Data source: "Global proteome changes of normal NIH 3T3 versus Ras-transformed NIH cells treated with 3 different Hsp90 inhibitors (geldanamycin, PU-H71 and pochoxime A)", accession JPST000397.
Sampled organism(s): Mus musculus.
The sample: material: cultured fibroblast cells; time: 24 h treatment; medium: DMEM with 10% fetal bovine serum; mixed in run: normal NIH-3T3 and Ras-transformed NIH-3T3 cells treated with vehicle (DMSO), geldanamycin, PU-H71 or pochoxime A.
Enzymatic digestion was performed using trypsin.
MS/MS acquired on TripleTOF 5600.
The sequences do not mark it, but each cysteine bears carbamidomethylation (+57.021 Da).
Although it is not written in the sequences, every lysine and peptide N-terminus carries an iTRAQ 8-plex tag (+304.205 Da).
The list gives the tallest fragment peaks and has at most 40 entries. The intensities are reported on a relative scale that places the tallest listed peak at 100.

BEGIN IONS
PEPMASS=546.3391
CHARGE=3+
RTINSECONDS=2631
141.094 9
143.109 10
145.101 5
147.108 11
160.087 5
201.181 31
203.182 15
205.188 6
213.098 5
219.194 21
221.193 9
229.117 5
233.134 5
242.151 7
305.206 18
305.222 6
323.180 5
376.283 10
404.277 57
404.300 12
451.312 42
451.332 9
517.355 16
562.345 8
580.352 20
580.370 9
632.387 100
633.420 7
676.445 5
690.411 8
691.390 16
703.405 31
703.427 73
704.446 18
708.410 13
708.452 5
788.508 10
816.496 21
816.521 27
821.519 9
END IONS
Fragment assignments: 229.117 (int(LD)), 376.283 (a1), 404.277 (b1), 451.312 (y1), 517.355 (b2), 562.345 (y2-H2O), 580.352 (y2), 632.387 (b3), 690.411 (y3-H2O), 691.390 (y3-NH3), 703.427 (b4), 708.410 (y3), 788.508 (a5), 816.521 (b5), 821.519 (y4)
Proposed peptide: VLDAIIQEK [0.99]
Molecular formula: C60[13C]14H129N17[15N]2O21
Explained intensity: 59%
Bond coverage: 8 of 8
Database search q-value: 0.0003
Taxon: Mus musculus
Precursor neutral mass: 1635.995 Da